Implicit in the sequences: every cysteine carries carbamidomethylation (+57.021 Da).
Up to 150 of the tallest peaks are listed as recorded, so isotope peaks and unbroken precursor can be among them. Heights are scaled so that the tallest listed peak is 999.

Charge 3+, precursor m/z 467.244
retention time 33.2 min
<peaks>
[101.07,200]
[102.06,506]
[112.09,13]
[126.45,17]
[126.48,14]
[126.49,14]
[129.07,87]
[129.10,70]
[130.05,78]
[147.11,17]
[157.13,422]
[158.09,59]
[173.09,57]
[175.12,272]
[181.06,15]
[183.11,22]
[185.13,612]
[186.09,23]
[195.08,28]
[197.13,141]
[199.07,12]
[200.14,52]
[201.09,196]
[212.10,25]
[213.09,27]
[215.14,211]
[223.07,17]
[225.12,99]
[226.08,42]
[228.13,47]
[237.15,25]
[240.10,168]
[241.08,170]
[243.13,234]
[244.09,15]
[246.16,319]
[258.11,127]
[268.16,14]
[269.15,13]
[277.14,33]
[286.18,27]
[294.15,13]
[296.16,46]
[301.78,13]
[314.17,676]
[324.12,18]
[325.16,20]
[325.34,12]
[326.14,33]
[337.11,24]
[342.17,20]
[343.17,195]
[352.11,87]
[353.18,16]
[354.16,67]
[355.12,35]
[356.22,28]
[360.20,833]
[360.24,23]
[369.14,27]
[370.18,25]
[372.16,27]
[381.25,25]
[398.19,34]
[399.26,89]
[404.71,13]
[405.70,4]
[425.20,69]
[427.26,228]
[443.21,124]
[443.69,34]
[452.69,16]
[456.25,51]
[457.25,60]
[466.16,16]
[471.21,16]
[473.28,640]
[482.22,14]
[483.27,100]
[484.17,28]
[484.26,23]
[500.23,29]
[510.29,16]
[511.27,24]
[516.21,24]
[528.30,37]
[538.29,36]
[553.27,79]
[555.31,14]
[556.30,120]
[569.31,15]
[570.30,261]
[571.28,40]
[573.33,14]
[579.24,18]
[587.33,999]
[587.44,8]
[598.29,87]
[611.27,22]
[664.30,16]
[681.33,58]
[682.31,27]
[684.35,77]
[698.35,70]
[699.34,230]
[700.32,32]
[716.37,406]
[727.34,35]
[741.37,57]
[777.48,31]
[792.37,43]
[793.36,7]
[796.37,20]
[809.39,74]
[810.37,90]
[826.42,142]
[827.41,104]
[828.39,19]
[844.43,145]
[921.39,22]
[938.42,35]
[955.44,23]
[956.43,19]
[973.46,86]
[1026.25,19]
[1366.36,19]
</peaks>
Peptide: LAELEQENLNAR (prob. 99%)
Modifications: none; Matched intensity: 76%; Protein's organism: Sordaria macrospora; Precursor neutral mass: 1398.710 Da; Order not shown by the fragments: L1-A2
Explained peaks: imm(E) at 102.06, imm(R-NH3) at 112.09, a2 at 157.13, y1-NH3 at 158.09, internal-AE-CO at 173.09, y1 at 175.12, b2 at 185.13, internal-NA at 186.09, internal-NL-CO at 200.14, internal-AE at 201.09, internal-EL-CO at 215.14, internal-EL-H2O at 225.12, internal-EN-H2O at 226.08, internal-NL at 228.13, y4++ at 237.15, internal-EQ-H2O at 240.10, internal-EL at 243.13, internal-EN at 244.09, y2 at 246.16, internal-EQ at 258.11, a3 at 286.18, b3-H2O at 296.16, b3 at 314.17, y3-NH3 at 343.17, y3 at 360.20, a4 at 399.26, b4 at 427.26, internal-AELE at 443.21, y4-NH3 at 456.25, y4 at 473.28, internal-ELEQ at 500.23, a5 at 528.30, b5-H2O at 538.29, b5 at 556.30, y5-NH3 at 570.30, y5 at 587.33, b6 at 684.35, y6-H2O at 698.35, y6-NH3 at 699.34, y6 at 716.37, b7-NH3 at 796.37, y7-H2O at 826.42, y7-NH3 at 827.41, y7 at 844.43, y8 at 973.46

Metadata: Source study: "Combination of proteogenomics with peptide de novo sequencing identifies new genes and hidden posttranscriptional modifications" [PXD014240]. The specimen is from Sordaria macrospora. The sample was digested using trypsin.